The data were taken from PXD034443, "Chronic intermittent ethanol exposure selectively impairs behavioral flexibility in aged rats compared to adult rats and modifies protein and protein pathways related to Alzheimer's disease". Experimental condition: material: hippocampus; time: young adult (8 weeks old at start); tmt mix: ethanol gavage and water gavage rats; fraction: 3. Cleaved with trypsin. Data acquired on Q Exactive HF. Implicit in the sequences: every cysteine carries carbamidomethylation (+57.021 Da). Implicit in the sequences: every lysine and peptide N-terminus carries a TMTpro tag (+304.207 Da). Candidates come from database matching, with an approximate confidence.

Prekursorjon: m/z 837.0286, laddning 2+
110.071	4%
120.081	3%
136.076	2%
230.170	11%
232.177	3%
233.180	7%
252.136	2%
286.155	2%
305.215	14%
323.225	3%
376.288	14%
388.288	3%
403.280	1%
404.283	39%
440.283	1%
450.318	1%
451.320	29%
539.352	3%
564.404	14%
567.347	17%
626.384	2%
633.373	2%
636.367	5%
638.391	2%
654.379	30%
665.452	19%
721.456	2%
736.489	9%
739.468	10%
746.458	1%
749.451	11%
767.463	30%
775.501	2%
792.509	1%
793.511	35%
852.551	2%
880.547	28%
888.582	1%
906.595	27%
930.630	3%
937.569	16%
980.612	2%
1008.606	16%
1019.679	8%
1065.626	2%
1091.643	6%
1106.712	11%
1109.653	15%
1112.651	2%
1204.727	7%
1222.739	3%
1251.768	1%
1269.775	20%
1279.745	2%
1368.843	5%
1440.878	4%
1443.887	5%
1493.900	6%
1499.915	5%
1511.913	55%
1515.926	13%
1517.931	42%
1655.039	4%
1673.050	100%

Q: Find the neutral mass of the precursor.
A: Multiplying (m/z − 1.00728) by 2 gives a neutral mass of 1672.043 Da.

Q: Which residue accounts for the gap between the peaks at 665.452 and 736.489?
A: The interval measures 71.037 and matches alanine (A), residue mass 71.037.

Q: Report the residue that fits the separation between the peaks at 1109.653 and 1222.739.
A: Delta = 113.086; match: leucine or isoleucine (L/I) (residue mass 113.084).

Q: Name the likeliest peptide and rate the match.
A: VYSILGATLK
Assignment confidence: 99%
Other possibilities: none

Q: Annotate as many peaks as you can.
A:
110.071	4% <unassigned>
120.081	3% <unassigned>
136.076	2% <Y immonium>
230.170	11% <unassigned>
232.177	3% <unassigned>
233.180	7% <unassigned>
252.136	2% <unassigned>
286.155	2% <unassigned>
305.215	14% <intact tag>
323.225	3% <unassigned>
376.288	14% <a1>
388.288	3% <unassigned>
403.280	1% <unassigned>
404.283	39% <b1>
440.283	1% <unassigned>
450.318	1% <unassigned>
451.320	29% <y1>
539.352	3% <a2>
564.404	14% <y2>
567.347	17% <b2>
626.384	2% <a3>
633.373	2% <unassigned>
636.367	5% <b3-H2O>
638.391	2% <unassigned>
654.379	30% <b3>
665.452	19% <y3>
721.456	2% <unassigned>
736.489	9% <y4>
739.468	10% <a4>
746.458	1% <unassigned>
749.451	11% <b4-H2O>
767.463	30% <b4>
775.501	2% <y5-H2O>
792.509	1% <unassigned>
793.511	35% <y5>
852.551	2% <a5>
880.547	28% <b5>
888.582	1% <y6-H2O>
906.595	27% <y6>
930.630	3% <unassigned>
937.569	16% <b6>
980.612	2% <a7>
1008.606	16% <b7>
1019.679	8% <y7>
1065.626	2% <unassigned>
1091.643	6% <b8-H2O>
1106.712	11% <y8>
1109.653	15% <b8>
1112.651	2% <unassigned>
1204.727	7% <b9-H2O>
1222.739	3% <b9>
1251.768	1% <y9-H2O>
1269.775	20% <y9>
1279.745	2% <unassigned>
1368.843	5% <unassigned>
1440.878	4% <unassigned>
1443.887	5% <unassigned>
1493.900	6% <unassigned>
1499.915	5% <unassigned>
1511.913	55% <unassigned>
1515.926	13% <unassigned>
1517.931	42% <unassigned>
1655.039	4% <unassigned>
1673.050	100% <prec>

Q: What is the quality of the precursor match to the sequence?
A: Computed m/z 837.0283, giving +0.4 ppm error.

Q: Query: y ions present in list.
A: y1, y2, y3, y4, y5, y6, y7, y8 and y9.

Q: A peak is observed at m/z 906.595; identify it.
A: Ion: y6. m/z: 906.595. Corresponds to the last 6 residues (LGATLK), charge 1+.

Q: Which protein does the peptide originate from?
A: WD repeat-containing protein 1 (Wdr1, Q5RKI0), residues 471 to 480.